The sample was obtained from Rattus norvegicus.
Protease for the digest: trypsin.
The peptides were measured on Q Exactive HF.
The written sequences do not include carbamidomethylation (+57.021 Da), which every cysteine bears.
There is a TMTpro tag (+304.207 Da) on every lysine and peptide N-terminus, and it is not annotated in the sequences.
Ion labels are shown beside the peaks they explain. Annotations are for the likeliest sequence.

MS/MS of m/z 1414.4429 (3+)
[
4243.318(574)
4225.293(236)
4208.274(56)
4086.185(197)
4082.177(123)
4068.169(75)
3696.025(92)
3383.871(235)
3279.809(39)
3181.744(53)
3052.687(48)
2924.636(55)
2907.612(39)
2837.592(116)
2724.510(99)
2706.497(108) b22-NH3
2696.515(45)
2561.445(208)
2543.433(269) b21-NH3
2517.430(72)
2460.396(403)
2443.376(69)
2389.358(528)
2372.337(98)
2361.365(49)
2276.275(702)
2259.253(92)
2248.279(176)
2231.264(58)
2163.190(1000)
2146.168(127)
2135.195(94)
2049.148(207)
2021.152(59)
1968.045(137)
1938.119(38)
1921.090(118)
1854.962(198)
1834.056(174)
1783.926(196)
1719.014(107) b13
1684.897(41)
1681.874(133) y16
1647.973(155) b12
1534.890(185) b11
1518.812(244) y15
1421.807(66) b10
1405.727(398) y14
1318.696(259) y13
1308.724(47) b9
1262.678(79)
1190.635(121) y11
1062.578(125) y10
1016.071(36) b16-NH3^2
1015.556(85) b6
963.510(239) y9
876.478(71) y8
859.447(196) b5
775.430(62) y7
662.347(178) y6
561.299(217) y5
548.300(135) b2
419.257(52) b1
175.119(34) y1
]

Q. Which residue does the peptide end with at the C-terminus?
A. R = arginine.

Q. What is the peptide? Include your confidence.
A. NEPVDRPPVLLIANSQNILATYLSGAQVSTITPTSTR (confidence 99%)

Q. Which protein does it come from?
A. Prolow-density lipoprotein receptor-related protein 1 (Lrp1, G3V928), residues 193 to 229.

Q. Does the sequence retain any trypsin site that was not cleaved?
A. None.